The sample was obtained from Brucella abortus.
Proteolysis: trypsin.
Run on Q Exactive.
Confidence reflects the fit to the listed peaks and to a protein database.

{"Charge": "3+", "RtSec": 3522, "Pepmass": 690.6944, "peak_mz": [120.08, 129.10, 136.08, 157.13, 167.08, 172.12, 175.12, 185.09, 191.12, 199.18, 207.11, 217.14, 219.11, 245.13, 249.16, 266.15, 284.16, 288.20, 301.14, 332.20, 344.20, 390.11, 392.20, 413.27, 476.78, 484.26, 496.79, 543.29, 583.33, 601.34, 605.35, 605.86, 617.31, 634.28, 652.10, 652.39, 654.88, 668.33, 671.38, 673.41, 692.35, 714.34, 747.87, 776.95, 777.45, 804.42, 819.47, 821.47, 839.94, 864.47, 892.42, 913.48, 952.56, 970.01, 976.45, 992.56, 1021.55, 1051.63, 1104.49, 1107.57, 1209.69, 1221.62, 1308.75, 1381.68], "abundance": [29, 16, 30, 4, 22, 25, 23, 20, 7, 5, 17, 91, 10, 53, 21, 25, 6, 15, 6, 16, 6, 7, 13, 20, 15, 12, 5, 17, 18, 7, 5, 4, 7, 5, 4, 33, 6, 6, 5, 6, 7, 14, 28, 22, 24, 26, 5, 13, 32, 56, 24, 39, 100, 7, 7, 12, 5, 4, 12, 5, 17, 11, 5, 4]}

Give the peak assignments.
mz,ion
120.08,immonium F
175.12,y1
191.12,FA-CO internal
217.14,a2
219.11,FA internal
245.13,b2
332.20,LFA internal
390.11,C(cam)ND internal
392.20,b3
496.79,y8 2+
652.39,y5
747.87,y12 2+
804.42,y13 2+
839.94,y14 2+
864.47,y7
913.48,y15 2+
970.01,y16 2+
992.56,y8
1107.57,y9
1221.62,y10
1381.68,y11

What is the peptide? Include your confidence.
MLFALLC(cam)NDKPDHLQVR
ID confidence: high, 99%

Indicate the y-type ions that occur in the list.
y1, y5, y7, y8, y9, y10, y11, y12, y13, y14, y15 and y16.

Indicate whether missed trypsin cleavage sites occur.
Missed sites: 0.

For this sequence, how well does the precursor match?
A theoretical m/z of 690.6923 puts the error at +3.1 ppm.